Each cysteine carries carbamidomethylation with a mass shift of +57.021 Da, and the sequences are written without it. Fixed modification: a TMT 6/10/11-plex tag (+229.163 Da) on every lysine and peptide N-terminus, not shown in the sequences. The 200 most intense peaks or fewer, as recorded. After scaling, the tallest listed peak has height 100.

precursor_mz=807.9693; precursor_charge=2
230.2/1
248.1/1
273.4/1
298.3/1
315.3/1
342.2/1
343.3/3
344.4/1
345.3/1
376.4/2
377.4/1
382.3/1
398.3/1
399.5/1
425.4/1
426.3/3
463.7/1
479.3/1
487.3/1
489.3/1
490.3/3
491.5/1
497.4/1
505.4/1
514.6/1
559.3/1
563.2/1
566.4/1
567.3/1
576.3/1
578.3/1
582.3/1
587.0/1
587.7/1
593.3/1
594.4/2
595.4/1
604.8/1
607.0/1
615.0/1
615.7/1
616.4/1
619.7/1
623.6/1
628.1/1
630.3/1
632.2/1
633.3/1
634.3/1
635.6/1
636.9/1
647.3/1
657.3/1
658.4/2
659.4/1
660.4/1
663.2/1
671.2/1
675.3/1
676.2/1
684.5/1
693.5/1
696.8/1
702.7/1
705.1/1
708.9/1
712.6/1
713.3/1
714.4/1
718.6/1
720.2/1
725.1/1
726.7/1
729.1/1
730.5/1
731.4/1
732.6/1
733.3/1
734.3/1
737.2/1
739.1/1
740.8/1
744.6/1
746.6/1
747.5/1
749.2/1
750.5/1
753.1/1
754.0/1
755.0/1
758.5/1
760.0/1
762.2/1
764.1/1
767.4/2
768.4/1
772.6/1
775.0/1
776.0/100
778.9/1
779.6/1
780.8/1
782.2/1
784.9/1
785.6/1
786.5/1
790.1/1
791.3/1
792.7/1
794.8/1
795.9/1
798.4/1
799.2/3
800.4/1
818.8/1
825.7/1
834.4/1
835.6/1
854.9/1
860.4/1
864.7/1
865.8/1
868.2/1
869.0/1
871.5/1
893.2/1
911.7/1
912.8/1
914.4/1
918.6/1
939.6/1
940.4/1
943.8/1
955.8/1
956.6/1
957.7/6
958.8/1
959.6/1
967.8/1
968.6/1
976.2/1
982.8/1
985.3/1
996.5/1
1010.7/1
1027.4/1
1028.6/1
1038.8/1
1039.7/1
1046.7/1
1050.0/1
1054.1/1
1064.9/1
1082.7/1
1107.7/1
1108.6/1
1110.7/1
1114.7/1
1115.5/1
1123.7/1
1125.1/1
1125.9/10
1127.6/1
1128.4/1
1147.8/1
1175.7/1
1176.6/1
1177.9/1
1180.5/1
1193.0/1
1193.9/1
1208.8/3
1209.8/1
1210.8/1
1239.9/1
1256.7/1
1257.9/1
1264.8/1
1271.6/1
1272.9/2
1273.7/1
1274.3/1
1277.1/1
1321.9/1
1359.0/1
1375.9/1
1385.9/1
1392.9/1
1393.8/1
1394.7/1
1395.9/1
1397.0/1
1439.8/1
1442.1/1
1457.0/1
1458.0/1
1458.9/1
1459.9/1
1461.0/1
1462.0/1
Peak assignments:
y(6): 957.7
y(8) +PA: 1125.9
b(1) +L: 343.3
b(2) +M[Oxidation]: 490.3
b(4) +PA: 658.4
parent-18^2+: 799.2
b(4) isotope: 659.4
y(6) isotope: 958.8
Top hit: LM[Oxidation]PAPLNQEK (99%)
Theoretical neutral mass: 1613.9217 Da
Bond coverage: 3 of 9
Source protein: Calnexin 1 (PAPYR_8154, A0ABQ8UFE8)
Residues: 151-160
Taxon: Paratrimastix pyriformis

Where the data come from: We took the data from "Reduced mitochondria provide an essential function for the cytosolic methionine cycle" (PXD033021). The origin of the sample is Paratrimastix pyriformis. Experimental condition: material: cells; tmt channels: differential centrifugation subcellular fractions (LOPIT). Proteins were subjected to digestion with trypsin. Instrument: Orbitrap Fusion (fragmentation by CID). The fragment scans are low resolution (about ±0.5 m/z).